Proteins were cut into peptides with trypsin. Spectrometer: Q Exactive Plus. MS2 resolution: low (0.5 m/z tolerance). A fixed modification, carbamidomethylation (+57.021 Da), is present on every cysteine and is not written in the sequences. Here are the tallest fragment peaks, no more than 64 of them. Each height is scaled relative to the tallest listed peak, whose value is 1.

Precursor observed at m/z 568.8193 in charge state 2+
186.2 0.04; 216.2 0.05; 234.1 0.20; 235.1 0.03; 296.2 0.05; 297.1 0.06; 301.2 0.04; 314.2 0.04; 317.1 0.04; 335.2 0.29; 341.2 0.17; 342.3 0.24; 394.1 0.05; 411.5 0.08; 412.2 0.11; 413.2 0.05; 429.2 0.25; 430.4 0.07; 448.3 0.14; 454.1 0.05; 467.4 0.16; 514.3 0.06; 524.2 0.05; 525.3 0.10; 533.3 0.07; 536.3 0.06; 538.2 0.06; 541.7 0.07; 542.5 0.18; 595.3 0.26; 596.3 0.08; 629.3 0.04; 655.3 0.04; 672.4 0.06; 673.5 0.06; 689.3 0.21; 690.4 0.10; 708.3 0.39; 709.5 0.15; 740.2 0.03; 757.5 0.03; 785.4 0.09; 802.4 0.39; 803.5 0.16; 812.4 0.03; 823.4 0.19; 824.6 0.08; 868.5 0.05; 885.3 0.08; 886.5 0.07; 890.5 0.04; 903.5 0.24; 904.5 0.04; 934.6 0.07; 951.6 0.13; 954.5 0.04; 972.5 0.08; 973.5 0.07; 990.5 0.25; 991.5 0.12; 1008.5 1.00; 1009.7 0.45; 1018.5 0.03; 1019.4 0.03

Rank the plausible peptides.
KGQDIFITSK
How sure: very strong, 99%
Next best: none in contention

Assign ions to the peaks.
186.2: b2; 216.2: y2-H2O; 234.1: y2; 296.2: b3-H2O; 297.1: b3-NH3; 314.2: b3; 335.2: y3; 412.2: b4-NH3; 429.2: b4; 448.3: y4; 467.4: y8-H2O²⁺; 514.3: a5; 524.2: b5-H2O; 525.3: b5-NH3; 595.3: y5; 596.3: y5 isotope; 672.4: b6-NH3; 689.3: b6; 708.3: y6; 709.5: y6 isotope; 785.4: b7-NH3; 802.4: b7; 803.5: b7 isotope; 823.4: y7; 824.6: y7 isotope; 903.5: b8; 904.5: b8 isotope; 951.6: y8; 972.5: b9-H2O; 990.5: b9; 1008.5: y9; 1009.7: y9 isotope

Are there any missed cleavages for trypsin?
The chain stayed uncut after K1, which makes 1.

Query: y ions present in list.
y2, y3, y4, y5, y6, y7, y8 and y9.